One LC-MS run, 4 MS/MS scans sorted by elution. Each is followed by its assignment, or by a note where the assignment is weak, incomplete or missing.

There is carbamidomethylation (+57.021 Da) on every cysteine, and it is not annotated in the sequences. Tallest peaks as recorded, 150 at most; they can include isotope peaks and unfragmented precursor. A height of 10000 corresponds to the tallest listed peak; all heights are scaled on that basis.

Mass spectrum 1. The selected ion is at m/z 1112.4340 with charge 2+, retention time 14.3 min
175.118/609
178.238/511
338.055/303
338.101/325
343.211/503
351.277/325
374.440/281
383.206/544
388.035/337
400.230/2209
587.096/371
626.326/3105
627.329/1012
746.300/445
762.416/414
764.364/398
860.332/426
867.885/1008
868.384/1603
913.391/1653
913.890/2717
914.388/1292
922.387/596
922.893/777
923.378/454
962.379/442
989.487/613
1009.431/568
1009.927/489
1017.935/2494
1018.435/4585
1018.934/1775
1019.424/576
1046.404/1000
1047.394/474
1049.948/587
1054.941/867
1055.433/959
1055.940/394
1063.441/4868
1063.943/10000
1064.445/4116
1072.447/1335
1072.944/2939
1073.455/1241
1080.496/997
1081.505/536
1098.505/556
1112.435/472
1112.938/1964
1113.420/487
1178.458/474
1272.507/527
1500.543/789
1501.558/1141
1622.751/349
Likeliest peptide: GGAN(+0.98)GECGRGEPQCS(+79.97)PEGPAR (0.90)
Chemical formula: C82H131N30O37PS2
Bond coverage: 7 of 20
Protein: Potassium/sodium hyperpolarization-activated cyclic nucleotide-gated channel 2 (Hcn2, O88703)
Species: Mus musculus
Order taken from the database: G1-N4, G5-R9, G10-E11, P12-S15, P16-E17, P19-A20
Annotated peaks:
mz,ion
175.118,y1
343.211,y3
383.206,y4-NH3
400.230,y4
626.326,y6
627.329,y6 isotope
860.332,b9
913.391,y17-H3PO4++
913.890,y17-H3PO4++ isotope
914.388,y17-H3PO4++ 2nd isotope
962.379,y17++
1046.404,b11
1063.441,precursor-H3PO4++
1063.943,precursor-H3PO4++ isotope
1064.445,precursor-H3PO4++ 2nd isotope
1080.496,y10-H3PO4
1081.505,y10-H3PO4 isotope
1112.435,precursor++
1178.458,y10
1500.543,b15-H3PO4
1501.558,b15-H3PO4 isotope

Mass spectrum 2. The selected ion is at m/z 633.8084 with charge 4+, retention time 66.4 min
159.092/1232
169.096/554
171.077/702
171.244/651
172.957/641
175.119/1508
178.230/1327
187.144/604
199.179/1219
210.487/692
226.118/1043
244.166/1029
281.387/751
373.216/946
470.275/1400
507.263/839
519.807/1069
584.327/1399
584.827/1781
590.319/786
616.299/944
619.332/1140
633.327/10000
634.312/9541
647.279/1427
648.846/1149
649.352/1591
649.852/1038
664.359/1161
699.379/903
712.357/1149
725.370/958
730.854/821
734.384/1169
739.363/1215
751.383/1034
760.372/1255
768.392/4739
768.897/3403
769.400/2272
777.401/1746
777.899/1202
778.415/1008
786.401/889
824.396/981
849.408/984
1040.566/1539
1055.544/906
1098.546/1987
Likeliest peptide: GLLHGWSQSS(+79.97)TEEVPRDVVPTR with an M+2 precursor (0.45); alternatively GLLHGWSQS(+79.97)STEEVPRDVVPTR with an M+2 precursor (0.25); alternatively GLLHGWS(+79.97)QSSTEEVPRDVVPTR with an M+2 precursor (0.10); alternatively GLLHGWSQSST(+79.97)EEVPRDVVPTR with an M+2 precursor (0.05)
Protein: Sorbin and SH3 domain-containing protein 2 (Sorbs2, Q3UTJ2)
Species: Mus musculus
Annotated peaks (top candidate):
mz,ion
159.092,imm. W
175.119,y1
373.216,y3
470.275,y8++
519.807,y9++
584.327,y10++
584.827,y10++ isotope
648.846,y11++
649.352,y11++ isotope
649.852,y11++ 2nd isotope
664.359,b6
699.379,y12++
751.383,b7
777.401,y14-H3PO4++
777.899,y14-H3PO4++ isotope

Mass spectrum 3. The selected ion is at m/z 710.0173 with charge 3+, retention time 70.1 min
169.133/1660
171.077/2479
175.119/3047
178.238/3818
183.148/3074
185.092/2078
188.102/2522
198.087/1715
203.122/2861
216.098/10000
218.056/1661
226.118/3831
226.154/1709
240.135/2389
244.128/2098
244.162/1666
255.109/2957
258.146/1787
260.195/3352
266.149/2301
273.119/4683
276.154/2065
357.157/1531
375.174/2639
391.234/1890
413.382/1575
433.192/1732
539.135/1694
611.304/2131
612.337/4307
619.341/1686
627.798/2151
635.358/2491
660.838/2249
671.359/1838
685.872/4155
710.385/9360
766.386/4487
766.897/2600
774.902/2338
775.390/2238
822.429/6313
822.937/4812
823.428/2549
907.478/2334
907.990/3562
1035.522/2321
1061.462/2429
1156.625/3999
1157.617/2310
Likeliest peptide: NTGIICTIGPASRS(+79.97)VEMLK with an M+1 precursor (0.55); alternatively NTGIICTIGPAS(+79.97)RSVEMLK with an M+1 precursor (0.45)
Protein: Pyruvate kinase PKM (Pkm, P52480)
Species: Mus musculus
Annotated peaks (top candidate):
mz,ion
188.102,a2
198.087,b2-H2O
216.098,b2
226.118,internal GPA
255.109,b3-H2O
260.195,y2
273.119,b3
391.234,y3
619.341,y5
627.798,y11++
635.358,y12-H3PO4++
671.359,b13++
685.872,y13-H3PO4++
822.429,y15-H3PO4++
822.937,y15-H3PO4++ isotope
907.478,y17-H3PO4++
1156.625,y11-H3PO4

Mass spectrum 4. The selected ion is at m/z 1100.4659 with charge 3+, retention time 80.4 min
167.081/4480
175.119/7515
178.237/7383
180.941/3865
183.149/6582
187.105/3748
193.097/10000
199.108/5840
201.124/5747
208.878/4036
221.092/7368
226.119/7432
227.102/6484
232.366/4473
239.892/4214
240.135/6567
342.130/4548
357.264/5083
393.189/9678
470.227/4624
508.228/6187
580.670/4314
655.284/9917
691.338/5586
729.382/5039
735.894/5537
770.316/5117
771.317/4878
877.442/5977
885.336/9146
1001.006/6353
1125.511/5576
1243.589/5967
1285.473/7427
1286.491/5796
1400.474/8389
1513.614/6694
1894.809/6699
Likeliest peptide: GYSSLDQSPDEKPLVALDTDS(+79.97)DDDFDMSR with an M+1 precursor (0.65); alternatively GYSSLDQSPDEKPLVALDT(+79.97)DSDDDFDMSR with an M+1 precursor (0.25)
Protein: Protein FAM219A (Fam219a, Q9D772)
Species: Mus musculus
Annotated peaks (top candidate):
mz,ion
175.119,y1
193.097,a2
221.092,b2
342.130,internal PDE
393.189,y3
470.227,internal PDEK
508.228,y4
655.284,y5
770.316,y6
771.317,y6 isotope
885.336,y7
1285.473,y11-H3PO4
1400.474,y12-H3PO4
1513.614,b28-H3PO4++

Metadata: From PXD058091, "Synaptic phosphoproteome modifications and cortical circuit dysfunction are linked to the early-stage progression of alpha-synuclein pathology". Origin (species): Mus musculus. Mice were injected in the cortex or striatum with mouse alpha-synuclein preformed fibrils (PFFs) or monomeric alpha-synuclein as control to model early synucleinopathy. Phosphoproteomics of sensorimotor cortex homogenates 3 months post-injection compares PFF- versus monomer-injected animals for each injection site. Cortex homogenized in ammonium bicarbonate with inhibitors, acetone precipitated, reduced/alkylated (iodoethanol), barocycler trypsin digestion, C18 desalting, PolyMAC phosphopeptide enrichment; nanoLC C18 160-min gradient, Orbitrap Fusion Lumos DDA HCD. Conditions of this sample: strain: C57; material: sensorimotor cortex homogenate; treatment: alpha-synuclein preformed fibrils; time: 3 months post-injection; extract: phosphopeptide enrichment (PolyMAC). The proteins had been digested by trypsin. Note that the data were acquired on Orbitrap Fusion Lumos with HCD fragmentation.